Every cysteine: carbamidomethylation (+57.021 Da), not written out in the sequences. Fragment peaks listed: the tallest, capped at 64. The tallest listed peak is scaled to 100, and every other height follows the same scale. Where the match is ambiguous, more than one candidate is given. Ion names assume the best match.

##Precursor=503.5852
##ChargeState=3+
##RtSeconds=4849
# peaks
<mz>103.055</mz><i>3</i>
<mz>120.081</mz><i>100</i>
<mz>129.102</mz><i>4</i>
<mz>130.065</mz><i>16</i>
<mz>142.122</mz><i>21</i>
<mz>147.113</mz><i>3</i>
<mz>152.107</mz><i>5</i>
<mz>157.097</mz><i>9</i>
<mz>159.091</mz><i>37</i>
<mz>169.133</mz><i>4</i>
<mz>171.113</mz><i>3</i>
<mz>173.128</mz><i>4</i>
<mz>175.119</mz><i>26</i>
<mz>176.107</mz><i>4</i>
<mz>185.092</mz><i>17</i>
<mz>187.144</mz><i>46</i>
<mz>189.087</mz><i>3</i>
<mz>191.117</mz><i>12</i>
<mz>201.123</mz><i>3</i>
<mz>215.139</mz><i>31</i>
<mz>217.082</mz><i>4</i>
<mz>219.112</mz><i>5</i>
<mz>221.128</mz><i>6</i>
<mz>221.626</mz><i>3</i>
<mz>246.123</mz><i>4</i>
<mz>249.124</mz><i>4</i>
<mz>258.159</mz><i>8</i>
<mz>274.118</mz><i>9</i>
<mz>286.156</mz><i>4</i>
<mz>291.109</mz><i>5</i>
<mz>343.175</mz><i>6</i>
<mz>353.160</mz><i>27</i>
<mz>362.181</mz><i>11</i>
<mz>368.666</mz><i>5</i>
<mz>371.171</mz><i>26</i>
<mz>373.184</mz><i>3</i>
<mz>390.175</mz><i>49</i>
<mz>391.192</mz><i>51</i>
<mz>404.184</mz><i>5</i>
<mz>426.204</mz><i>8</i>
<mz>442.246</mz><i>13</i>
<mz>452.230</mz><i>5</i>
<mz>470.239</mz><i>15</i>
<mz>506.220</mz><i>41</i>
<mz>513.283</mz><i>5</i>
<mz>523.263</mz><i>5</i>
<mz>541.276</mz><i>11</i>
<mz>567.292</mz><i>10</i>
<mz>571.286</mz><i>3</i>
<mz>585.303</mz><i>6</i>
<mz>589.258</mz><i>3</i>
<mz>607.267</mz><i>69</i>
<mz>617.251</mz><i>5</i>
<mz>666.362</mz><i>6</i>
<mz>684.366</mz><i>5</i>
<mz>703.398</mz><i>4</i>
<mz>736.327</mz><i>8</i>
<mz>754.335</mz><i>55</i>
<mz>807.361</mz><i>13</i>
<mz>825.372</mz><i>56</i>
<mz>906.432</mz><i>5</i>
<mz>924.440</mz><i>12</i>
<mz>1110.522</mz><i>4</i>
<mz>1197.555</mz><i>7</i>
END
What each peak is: 175.119 y1; 391.192 y3; 506.220 y4; 607.267 y5; 754.335 y6; 825.372 y7; 924.440 y8; 1110.522 y9; 1197.555 y10; 215.139 b2; 585.303 b5; 684.366 b6; 373.184 y3-H2O; 589.258 y5-H2O; 736.327 y6-H2O; 368.666 y6-H2O++; 807.361 y7-H2O; 404.184 y7-H2O++; 906.432 y8-H2O; 567.292 b5-H2O; 666.362 b6-H2O; 187.144 a2; 157.097 internal-PS-CO; 171.113 internal-VA; 185.092 internal-PS; 189.087 internal-TD-CO; 191.117 internal-AF-CO; 217.082 internal-TD; 219.112 internal-AF; 221.128 internal-FT-CO; 246.123 internal-SW-CO; 249.124 internal-FT; 258.159 internal-WV-CO; 274.118 internal-SW; 286.156 internal-WV; 353.160 internal-PSW-H2O; 371.171 internal-PSW; 470.239 internal-PSWV; 541.276 internal-PSWVA; 120.081 immonium F; 159.091 immonium W
Match: ITPSWVAFTDSER
Probability: 0.99
PTMs: none
Error: +2.0 ppm
Share of listed intensity explained: 80%
Cleavages seen: 10 of 12
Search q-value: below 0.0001
Protein: Uncharacterized protein (AXG93_4324s1140, A0A176VZV9)
Species: Marchantia polymorpha
Precursor neutral mass: 1507.734 Da
Residues whose order the peaks leave open: I1-T2, S11-E12

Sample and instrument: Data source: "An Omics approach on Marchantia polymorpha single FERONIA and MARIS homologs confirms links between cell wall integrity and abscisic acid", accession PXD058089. Species of origin: Marchantia polymorpha. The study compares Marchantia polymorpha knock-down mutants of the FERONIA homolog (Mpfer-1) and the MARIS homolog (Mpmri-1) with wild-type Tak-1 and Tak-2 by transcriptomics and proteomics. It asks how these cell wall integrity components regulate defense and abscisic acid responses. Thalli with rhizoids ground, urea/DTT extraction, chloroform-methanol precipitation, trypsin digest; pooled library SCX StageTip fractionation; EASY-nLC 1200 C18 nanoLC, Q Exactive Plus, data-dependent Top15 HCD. Sample conditions: run type: fraction series; material: thallus with rhizoids; pooled conditions: Tak-1, Tak-2, Mpfer-1, Mpmri-1; extract: strong cation exchange fractionation; fraction: SCX fraction 8. Enzymatic digestion was performed using trypsin. The peptide ions were fragmented by HCD; the mass spectrometer was Q Exactive Plus.